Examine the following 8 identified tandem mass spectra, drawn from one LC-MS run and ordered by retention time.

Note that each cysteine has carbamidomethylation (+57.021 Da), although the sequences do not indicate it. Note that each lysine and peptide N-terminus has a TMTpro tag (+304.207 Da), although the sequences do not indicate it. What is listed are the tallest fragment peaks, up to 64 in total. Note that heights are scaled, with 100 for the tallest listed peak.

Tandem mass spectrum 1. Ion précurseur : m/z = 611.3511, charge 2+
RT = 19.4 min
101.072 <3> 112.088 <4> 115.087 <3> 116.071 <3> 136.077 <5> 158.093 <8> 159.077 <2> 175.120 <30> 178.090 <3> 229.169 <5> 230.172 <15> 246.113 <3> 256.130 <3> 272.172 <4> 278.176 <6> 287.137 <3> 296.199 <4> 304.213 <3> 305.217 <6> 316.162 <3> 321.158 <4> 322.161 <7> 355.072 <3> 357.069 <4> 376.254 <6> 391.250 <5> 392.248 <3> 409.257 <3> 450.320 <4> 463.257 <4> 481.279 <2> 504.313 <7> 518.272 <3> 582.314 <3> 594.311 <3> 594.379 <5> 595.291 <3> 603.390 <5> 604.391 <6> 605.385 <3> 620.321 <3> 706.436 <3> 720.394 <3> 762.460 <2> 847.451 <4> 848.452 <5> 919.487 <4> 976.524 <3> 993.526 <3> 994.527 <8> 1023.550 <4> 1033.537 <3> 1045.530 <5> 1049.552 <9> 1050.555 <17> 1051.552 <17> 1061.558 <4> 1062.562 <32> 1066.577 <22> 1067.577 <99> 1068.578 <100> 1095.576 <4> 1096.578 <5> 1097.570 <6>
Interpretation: AQVTGQSAR
Reliability: fairly confident
Calculated monoisotopic mass: 1220.6798 Da
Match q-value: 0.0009
Precursor neutral mass: 1220.688 Da
What each peak is:
101.072	imm(Q)
112.088	imm(R-17)
158.093	y1-17
175.120	y1
305.217	intact tag
316.162	y3-17
376.254	b1
504.313	b2
518.272	y5
603.390	b3

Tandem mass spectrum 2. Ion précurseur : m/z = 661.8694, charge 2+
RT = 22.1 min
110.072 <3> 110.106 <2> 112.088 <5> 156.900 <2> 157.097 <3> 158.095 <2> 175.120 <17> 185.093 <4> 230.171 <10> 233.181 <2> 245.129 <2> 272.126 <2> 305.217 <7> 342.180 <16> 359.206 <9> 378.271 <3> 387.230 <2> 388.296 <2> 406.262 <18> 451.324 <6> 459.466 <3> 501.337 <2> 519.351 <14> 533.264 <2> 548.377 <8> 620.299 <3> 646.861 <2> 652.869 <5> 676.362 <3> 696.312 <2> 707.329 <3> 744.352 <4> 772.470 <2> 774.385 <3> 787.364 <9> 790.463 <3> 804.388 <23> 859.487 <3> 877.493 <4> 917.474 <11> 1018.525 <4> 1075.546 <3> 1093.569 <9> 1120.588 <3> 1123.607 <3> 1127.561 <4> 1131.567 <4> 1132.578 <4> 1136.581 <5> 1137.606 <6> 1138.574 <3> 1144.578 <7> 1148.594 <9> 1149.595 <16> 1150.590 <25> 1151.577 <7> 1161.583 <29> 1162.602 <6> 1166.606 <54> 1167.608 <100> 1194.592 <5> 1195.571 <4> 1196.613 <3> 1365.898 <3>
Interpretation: TLPSSSSPSR
Reliability: confident
Calculated monoisotopic mass: 1321.7162 Da
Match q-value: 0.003
Precursor neutral mass: 1321.724 Da
What each peak is:
112.088	imm(R-17)
158.095	y1-17
175.120	y1
245.129	y2-17
272.126	internal-PSS
305.217	intact tag
342.180	y3-17
359.206	y3
378.271	a1
406.262	b1
501.337	b2-18
519.351	b2
533.264	y5
620.299	y6
652.869	parent-18^2
707.329	y7
787.364	y8-17
790.463	b5
804.388	y8
859.487	b6-18
877.493	b6
917.474	y9
1148.594	b9

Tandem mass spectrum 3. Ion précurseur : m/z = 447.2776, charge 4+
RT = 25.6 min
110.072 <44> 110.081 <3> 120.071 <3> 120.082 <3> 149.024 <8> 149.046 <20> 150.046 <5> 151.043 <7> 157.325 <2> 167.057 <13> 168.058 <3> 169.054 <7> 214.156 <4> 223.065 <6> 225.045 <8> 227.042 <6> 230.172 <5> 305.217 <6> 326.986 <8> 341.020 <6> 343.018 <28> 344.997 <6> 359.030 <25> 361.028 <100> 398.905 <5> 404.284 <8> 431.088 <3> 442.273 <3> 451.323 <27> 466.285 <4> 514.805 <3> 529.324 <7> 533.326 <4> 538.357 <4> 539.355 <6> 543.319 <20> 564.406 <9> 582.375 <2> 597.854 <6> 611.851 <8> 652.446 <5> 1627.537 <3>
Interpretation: VLEREPGHLK
Reliability: confident
Calculated monoisotopic mass: 1785.0758 Da
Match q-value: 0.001
Precursor neutral mass: 1785.081 Da
What each peak is:
110.072	imm(H)
305.217	intact tag
404.284	b1
451.323	y1
466.285	b5^2
514.805	b6^2
543.319	b7^2
564.406	y2
611.851	b8^2

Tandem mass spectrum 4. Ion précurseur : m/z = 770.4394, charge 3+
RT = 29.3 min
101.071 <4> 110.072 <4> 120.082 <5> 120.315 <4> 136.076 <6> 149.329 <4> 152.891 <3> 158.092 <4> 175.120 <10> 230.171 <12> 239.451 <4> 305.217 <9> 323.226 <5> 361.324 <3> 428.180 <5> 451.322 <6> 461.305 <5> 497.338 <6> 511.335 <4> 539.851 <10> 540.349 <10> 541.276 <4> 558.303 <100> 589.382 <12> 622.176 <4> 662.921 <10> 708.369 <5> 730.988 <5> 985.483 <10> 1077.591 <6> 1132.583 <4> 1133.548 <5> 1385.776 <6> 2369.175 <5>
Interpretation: KQGVGVFPSQDPAQSR
Reliability: fairly confident
Calculated monoisotopic mass: 2308.2785 Da
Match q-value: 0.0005
Precursor neutral mass: 2308.296 Da
What each peak is:
101.071	imm(Q)
120.082	imm(F)
158.092	y1-17
175.120	y1
305.217	intact tag
428.180	internal-PSQD
511.335	b4^2
539.851	b5^2
540.349	b5^2 13C
541.276	y5-17
558.303	y5
589.382	b6^2
662.921	b7^2
985.483	y9

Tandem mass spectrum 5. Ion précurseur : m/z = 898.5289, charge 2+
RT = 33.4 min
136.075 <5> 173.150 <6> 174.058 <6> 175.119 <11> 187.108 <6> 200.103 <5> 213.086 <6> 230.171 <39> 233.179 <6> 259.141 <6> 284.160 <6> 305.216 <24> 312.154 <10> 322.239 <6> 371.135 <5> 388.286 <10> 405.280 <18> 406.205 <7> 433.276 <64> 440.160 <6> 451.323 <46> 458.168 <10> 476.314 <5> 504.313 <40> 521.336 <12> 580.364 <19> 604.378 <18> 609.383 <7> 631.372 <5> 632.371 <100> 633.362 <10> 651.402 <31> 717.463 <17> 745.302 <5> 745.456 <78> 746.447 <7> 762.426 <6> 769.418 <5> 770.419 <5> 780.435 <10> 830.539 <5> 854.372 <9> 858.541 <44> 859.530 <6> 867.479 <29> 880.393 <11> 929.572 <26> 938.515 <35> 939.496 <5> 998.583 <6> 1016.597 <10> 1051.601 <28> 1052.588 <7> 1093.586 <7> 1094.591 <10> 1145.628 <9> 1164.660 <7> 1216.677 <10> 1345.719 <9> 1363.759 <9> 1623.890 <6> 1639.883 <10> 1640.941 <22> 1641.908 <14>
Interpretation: QAQILASEAEK
Reliability: confident
Calculated monoisotopic mass: 1795.0337 Da
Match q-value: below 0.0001
Precursor neutral mass: 1795.043 Da
What each peak is:
200.103	internal-AQ
305.216	intact tag
405.280	a1
433.276	b1
451.323	y1
476.314	a2
504.313	b2
580.364	y2
604.378	a3
632.371	b3
651.402	y3
717.463	a4
745.456	b4
762.426	y4-18
780.435	y4
830.539	a5
858.541	b5
867.479	y5
929.572	b6
938.515	y6
998.583	b7-18
1016.597	b7
1051.601	y7
1216.677	b9
1345.719	b10
1363.759	y10

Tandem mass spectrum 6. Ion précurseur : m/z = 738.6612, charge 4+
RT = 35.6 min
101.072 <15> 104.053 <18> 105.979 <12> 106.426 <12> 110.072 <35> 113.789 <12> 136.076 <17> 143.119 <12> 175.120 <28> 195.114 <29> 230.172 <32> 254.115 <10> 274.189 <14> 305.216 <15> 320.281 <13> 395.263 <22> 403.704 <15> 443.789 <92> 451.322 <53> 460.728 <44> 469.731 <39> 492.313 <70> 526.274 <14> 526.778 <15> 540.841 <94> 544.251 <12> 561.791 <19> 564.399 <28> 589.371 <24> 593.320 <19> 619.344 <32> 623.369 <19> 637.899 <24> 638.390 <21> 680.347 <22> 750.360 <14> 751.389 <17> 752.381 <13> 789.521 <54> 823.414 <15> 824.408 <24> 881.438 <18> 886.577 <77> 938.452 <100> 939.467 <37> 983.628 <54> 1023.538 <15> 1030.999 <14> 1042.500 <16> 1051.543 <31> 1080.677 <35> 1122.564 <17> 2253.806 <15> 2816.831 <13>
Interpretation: SSGGSGSGGLAEGAGAVAPPPPPPQIK
Reliability: confident
Calculated monoisotopic mass: 2950.6009 Da
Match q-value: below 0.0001
Precursor neutral mass: 2950.616 Da
What each peak is:
101.072	imm(Q)
195.114	internal-PP
274.189	y2-17^2
305.216	intact tag
395.263	y4^2
443.789	y5^2
451.322	y1
492.313	y6^2
540.841	y7^2
564.399	y2
589.371	y8^2
593.320	b4
637.899	y9^2
680.347	b5
789.521	y4
824.408	b7
881.438	b8
886.577	y5
938.452	b9
983.628	y6
1023.538	a10
1051.543	b10
1080.677	y7
1122.564	b11

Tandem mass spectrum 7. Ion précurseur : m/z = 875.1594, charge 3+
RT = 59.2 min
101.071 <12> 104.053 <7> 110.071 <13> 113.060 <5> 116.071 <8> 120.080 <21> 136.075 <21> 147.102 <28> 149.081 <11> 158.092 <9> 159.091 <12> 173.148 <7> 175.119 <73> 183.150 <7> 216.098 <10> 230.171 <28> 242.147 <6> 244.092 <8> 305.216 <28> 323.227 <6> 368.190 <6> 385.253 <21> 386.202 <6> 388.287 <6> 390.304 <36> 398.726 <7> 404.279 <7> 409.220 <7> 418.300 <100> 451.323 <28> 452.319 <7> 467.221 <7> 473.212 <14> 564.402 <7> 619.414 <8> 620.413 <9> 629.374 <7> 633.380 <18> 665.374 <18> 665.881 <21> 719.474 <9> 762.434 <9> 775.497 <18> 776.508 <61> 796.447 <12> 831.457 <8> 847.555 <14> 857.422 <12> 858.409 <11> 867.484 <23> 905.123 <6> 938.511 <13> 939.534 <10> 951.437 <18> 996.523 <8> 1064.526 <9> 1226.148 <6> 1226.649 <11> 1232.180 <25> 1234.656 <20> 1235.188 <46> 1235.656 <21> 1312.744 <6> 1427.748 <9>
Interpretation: NTIYAALQDFAQVTLREPLR
Reliability: fairly confident
Calculated monoisotopic mass: 2622.4454 Da
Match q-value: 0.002
Precursor neutral mass: 2622.456 Da
What each peak is:
101.071	imm(Q)
120.080	imm(F)
136.075	imm(Y)
158.092	y1-17
175.119	y1
385.253	y3
633.380	b3
665.374	y11^2
665.881	y11^2 13C
796.447	b4
867.484	b5
938.511	b6
1312.744	y11-17
1427.748	y12-17

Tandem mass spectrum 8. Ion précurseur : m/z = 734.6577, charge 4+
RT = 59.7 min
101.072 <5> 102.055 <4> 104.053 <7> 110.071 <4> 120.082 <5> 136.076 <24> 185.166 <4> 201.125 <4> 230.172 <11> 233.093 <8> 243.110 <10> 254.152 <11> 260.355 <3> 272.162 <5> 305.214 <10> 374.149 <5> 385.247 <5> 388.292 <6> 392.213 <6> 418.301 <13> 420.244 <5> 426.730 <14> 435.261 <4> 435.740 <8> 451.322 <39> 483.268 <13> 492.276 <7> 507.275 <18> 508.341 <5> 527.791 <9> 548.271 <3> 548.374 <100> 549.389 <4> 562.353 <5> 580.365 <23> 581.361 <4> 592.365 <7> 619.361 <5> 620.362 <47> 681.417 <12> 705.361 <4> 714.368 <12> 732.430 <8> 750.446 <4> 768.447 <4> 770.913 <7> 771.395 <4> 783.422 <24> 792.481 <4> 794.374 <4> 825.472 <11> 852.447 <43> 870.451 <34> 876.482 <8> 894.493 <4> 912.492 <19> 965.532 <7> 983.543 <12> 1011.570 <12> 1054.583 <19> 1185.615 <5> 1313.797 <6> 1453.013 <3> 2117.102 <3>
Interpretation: DSIYSLAMNQLGTIIVSGSTEK
Reliability: confident
Calculated monoisotopic mass: 2934.5869 Da
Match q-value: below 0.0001
Precursor neutral mass: 2934.602 Da
What each peak is:
101.072	imm(Q)
102.055	imm(E)
104.053	imm(M)
136.076	imm(Y)
201.125	internal-SI
243.110	internal-NQ
254.152	internal-SLA-18
272.162	internal-SLA
305.214	intact tag
374.149	internal-MNQ
385.247	internal-LGTI
420.244	b1
451.322	y1
507.275	b2
562.353	y2-18
580.365	y2
592.365	a3
620.362	b3
681.417	y3
750.446	y4-18
768.447	y4
783.422	b4
825.472	y5
852.447	b5-18
870.451	b5
894.493	y6-18
912.492	y6
965.532	b6-18
983.543	b6
1011.570	y7
1054.583	b7
1185.615	b8

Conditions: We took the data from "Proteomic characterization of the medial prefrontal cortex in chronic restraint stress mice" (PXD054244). This one is from Mus musculus. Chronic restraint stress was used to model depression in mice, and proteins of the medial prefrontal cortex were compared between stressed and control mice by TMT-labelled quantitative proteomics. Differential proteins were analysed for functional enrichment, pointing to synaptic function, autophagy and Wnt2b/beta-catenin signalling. Conditions of this sample: material: medial prefrontal cortex. The digest was prepared with trypsin. Mass spectrometer used: Orbitrap Fusion Lumos.